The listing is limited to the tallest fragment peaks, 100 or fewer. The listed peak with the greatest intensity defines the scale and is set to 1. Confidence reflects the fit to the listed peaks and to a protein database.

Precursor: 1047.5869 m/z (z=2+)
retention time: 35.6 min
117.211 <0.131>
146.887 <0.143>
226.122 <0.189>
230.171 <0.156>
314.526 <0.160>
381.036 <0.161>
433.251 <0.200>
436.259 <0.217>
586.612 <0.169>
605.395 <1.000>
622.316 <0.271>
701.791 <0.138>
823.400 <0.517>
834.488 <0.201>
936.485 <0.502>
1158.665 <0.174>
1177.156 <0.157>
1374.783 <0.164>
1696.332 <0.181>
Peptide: (tmtpro)-MADSGGLPQVTQPGK(tmtpro), probable
Calculated monoisotopic mass: 2093.1436 Da
Mass error: +7.5 ppm
Protein: Protein NDRG4 (Ndrg4, Q8BTG7)
Protein positions: 260-274
Taxon: Mus musculus
Residues the ladder does not order: A2-D3, S4-G6, P8-V10, T11-Q12, P13-K15
Interpreted peaks: 436.26: b1; 605.40: y3; 622.32: b3; 823.40: b6; 834.49: y5; 936.49: b7; 1158.67: y8

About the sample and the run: Organism(s): Mus musculus. Conditions of this sample: material: medial prefrontal cortex. Protein cleavage by trypsin. Run on Orbitrap Fusion Lumos.